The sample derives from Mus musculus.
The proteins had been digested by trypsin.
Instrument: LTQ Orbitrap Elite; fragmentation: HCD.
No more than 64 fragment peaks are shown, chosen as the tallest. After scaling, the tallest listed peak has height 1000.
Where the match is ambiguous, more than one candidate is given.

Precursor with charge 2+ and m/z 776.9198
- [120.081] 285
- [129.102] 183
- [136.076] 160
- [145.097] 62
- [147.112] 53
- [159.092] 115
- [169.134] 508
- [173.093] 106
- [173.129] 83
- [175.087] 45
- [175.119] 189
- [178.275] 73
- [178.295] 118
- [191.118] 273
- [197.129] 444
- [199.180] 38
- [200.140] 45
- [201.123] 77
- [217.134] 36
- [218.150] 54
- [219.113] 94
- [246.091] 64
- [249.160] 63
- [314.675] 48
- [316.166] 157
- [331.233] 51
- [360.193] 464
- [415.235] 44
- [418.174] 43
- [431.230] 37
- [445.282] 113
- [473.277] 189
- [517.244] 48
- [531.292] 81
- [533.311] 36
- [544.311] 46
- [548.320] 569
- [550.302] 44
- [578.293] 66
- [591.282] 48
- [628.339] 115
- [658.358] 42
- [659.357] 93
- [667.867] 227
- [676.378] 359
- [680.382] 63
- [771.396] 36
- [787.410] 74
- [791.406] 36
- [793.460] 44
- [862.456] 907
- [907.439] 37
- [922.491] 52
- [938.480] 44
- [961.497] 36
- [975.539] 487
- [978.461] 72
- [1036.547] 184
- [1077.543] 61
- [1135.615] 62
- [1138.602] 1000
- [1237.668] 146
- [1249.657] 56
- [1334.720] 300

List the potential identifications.
AFPVYLWQPYLR - almost certain, 99%

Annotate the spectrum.
120.081: immonium F; 136.076: immonium Y; 159.092: immonium W; 169.134: int. PV-CO; 175.119: y1; 191.118: a2; 197.129: int. PV; 219.113: b2; 316.166: b3; 360.193: int. PVY; 415.235: b4; 473.277: int. PVYL; 531.292: y4-NH3; 548.320: y4; 550.302: a5; 578.293: b5; 659.357: y5-NH3; 667.867: y10^2; 676.378: y5; 787.410: int. PVYLWQ; 862.456: y6; 975.539: y7; 1138.602: y8; 1237.668: y9; 1334.720: y10